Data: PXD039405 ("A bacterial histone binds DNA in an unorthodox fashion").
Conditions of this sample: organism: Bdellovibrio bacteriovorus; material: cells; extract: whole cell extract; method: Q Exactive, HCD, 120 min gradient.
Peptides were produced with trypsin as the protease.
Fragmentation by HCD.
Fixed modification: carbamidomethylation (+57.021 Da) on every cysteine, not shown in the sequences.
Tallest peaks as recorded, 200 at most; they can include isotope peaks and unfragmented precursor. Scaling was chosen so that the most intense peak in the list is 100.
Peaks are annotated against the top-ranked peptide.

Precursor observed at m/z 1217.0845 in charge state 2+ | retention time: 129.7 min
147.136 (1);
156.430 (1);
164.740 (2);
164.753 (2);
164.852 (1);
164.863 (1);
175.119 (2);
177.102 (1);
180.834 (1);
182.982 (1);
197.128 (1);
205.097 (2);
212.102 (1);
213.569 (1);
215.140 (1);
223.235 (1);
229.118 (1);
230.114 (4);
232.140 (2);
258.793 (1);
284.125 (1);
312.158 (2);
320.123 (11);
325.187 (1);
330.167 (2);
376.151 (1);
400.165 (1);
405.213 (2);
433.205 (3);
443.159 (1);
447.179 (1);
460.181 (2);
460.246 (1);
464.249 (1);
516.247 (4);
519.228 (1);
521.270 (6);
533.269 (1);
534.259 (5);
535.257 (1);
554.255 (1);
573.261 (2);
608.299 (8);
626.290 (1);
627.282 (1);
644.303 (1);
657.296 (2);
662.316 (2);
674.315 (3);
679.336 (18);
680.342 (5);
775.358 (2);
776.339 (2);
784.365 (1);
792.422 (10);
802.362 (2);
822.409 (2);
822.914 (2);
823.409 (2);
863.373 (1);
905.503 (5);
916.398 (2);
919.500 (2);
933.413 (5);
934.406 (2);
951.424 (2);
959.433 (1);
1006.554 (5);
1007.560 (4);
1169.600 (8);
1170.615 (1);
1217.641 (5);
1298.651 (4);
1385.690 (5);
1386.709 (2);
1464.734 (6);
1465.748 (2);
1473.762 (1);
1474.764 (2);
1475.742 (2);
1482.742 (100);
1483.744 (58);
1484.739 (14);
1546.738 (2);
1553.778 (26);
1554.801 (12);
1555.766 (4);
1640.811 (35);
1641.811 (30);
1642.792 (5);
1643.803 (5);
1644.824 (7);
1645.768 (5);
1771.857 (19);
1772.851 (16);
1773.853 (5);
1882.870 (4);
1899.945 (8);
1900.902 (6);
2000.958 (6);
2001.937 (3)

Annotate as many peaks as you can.
175.12 y1+ +R; 464.25 y4+ +TST; 521.27 y5+ +G; 608.30 y6+ +S; 679.34 y7+ +A; 792.42 y8+ +I; 905.50 y9+ +L; 1006.55 y10+ +T; 1298.65 y12+ +EY; 1385.69 y13+ +S; 1482.74 y14+ +P; 1553.78 y15+ +A; 1640.81 y16+ +S; 1771.86 y17+ +M; 2000.96 y19+ +TQ; 205.10 b2+ +GF; 320.12 b3+ +D; 433.21 b4+ +L; 534.26 b5+ +T; 662.32 b6+ +Q; 951.42 b9+ +MSA; 1464.73 y14-H2O+; 1882.87 y18-NH3+; 516.25 b5-H2O+; 644.30 b6-H2O+; 933.41 b9-H2O+; 177.10 a2+; 405.21 a4+; 197.13 internal LT-H2O; 212.10 internal TQ-H2O; 215.14 internal LT; 229.12 internal DL; 230.11 internal TQ; 312.16 internal DLT-H2O; 330.17 internal DLT; 535.26 b5+ M+1; 680.34 y7+ M+1; 1007.56 y10+ M+1; 1465.75 y14-H2O+ M+1; 1483.74 y14+ M+1; 1484.74 y14+ M+2; 1641.81 y16+ M+1; 1772.85 y17+ M+1; 1773.85 y17+ M+2

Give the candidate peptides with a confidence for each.
GFDLTQMSAPSEYTLIASGTSTR - 99%